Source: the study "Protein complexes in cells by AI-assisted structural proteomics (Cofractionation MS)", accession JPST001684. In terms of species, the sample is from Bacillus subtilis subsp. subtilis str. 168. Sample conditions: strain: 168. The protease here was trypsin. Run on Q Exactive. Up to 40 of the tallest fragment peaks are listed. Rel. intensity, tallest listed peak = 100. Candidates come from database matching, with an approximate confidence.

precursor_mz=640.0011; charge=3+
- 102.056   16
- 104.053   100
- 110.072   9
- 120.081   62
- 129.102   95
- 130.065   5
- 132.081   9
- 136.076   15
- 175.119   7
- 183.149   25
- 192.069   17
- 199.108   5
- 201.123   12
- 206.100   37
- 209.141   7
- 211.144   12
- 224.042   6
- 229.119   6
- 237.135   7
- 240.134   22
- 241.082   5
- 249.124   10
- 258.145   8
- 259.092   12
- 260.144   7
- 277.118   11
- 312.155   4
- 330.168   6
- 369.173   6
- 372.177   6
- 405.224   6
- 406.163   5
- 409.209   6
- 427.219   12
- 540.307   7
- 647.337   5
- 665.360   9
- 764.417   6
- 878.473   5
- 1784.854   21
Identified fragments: 102.056 [imm(E)]; 120.081 [imm(F)]; 175.119 [y1]; 540.307 [b5]; 665.360 [y5]; 764.417 [y6]; 878.473 [y7]
Suggested sequence: QIANLEEELNVTLFER - 0.90
Modifications: none
Elemental formula: C84H136N22O29
Theoretical neutral mass: 1916.9844 Da
Bonds covered: 5 of 15
Source protein: Transcriptional dual regulator GltC (gltC, P20668)
Taxon: Bacillus subtilis
Observed mass: 1916.981 Da
Order not shown by the fragments: Q1-L5, E6-L9, T12-E15